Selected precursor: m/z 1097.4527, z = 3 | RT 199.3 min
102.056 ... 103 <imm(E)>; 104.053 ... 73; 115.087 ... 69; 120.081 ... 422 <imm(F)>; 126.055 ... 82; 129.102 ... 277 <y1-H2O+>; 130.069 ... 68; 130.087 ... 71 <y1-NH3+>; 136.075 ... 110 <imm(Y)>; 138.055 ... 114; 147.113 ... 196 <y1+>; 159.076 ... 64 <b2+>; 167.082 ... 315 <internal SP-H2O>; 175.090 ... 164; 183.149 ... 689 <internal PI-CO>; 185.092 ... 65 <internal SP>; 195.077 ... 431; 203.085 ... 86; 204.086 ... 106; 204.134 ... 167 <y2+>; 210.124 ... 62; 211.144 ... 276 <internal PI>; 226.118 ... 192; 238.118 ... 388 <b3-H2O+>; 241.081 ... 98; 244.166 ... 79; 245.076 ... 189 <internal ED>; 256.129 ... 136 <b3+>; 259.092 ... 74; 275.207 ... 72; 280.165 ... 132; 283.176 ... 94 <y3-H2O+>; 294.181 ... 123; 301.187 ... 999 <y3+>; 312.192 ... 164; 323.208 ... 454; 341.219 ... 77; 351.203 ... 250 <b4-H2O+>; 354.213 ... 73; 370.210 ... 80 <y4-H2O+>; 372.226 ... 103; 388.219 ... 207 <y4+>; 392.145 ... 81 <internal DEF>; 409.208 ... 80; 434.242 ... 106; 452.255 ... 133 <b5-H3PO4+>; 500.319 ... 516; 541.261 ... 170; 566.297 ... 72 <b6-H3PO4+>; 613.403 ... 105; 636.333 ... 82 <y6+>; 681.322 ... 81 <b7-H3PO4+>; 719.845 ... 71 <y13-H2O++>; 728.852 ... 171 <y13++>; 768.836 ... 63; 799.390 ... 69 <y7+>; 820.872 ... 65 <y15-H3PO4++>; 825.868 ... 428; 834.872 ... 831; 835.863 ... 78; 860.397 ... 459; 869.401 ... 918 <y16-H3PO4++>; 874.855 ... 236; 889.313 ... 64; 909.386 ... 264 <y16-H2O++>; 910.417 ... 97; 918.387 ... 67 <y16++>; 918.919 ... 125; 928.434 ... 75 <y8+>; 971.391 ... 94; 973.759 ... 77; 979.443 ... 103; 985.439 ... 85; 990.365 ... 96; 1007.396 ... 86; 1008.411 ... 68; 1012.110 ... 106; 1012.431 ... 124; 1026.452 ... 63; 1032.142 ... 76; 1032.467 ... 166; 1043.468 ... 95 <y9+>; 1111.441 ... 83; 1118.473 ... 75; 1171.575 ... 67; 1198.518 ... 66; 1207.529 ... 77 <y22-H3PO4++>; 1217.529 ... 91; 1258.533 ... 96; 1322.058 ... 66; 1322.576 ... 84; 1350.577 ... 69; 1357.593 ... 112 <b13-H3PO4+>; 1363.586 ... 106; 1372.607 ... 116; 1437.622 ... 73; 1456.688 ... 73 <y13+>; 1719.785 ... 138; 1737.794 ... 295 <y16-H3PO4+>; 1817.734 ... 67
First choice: ASPIT(ph)NDGEDEFVPS(ph)DGLDKDEYTFSPGK (tentative) or AS(ph)PITNDGEDEFVPS(ph)DGLDKDEYTFSPGK (tentative)
These differ only in where the modification sits.
Protein: DNA topoisomerase 2-beta (TOP2B, Q02880) | Protein's organism: Homo sapiens | Observed mass: 3289.336 Da

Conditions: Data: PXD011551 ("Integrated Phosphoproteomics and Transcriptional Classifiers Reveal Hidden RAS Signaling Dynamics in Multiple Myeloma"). Source species: Homo sapiens. The sample: health: multiple myeloma; strain: AMO-1; extract: phosphopeptide enrichment (Fe3+-IMAC). The peptides result from digestion with trypsin. The fragmentation method was HCD, and the measurements were made on Q Exactive Plus.